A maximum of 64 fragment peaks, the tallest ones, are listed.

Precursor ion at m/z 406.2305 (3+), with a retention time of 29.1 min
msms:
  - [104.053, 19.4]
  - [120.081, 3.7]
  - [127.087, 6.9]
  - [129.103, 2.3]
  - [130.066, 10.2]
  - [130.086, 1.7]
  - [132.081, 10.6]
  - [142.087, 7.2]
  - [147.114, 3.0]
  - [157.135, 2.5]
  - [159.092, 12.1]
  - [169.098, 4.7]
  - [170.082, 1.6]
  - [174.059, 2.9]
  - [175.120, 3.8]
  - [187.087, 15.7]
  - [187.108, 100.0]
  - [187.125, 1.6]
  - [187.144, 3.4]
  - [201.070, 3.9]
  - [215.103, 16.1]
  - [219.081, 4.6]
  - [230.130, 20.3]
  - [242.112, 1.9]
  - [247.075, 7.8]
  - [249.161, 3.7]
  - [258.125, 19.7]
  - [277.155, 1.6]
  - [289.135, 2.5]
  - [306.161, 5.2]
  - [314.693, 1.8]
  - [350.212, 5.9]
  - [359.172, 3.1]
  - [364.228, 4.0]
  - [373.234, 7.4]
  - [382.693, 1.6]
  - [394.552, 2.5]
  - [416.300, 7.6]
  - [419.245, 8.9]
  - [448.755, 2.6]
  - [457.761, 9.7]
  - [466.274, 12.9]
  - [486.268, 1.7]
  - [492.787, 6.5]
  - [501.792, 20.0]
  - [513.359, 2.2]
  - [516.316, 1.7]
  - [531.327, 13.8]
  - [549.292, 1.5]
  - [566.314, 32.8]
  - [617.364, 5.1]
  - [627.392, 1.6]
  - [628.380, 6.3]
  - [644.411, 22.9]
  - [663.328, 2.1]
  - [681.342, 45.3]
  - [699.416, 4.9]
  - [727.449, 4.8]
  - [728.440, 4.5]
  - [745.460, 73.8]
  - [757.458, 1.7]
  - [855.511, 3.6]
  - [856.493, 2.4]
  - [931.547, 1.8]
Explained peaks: 147.114 y1 | 416.300 y3 | 531.327 y4 | 644.411 y5 | 745.460 y6 | 373.234 y6 2+ | 931.547 y7 | 466.274 y7 2+ | 501.792 y8 2+ | 215.103 b2 | 129.103 y1-H2O | 130.086 y1-NH3 | 727.449 y6-H2O | 728.440 y6-NH3 | 364.228 y6-H2O 2+ | 457.761 y7-NH3 2+ | 492.787 y8-H2O 2+ | 187.108 a2 | 230.130 int AW-CO | 258.125 int AW | 359.172 int AWT | 486.268 int TLDR | 159.092 immonium W
Interpretation: DVAWTLDRLK [99%]
Modified residues: none; Mass error: +7.0 ppm; Backbone bonds with an ion: 7 of 9; Source protein: Oligopeptide/dipeptide ABC transporter, periplasmic oligopeptide/dipeptide-binding protein (DVU_0169, Q72FP4); Location: 107-116; Species: Nitratidesulfovibrio vulgaris; Residues whose order the peaks leave open: D1-V2, R8-L9

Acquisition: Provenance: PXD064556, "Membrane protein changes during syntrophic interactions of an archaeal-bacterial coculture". Species listed for the study: Nitratidesulfovibrio vulgaris str. Hildenborough and Methanococcus maripaludis S2. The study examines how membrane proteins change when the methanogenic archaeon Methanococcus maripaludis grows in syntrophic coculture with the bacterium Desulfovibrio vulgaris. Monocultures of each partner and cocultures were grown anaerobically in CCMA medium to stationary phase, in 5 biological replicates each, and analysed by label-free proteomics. The sample: material: whole cells; medium: CCMA medium, anaerobic, 37 °C; time: stationary phase. Proteins were digested with trypsin. Instrument used: Orbitrap Exploris 480. Fragmentation used: HCD.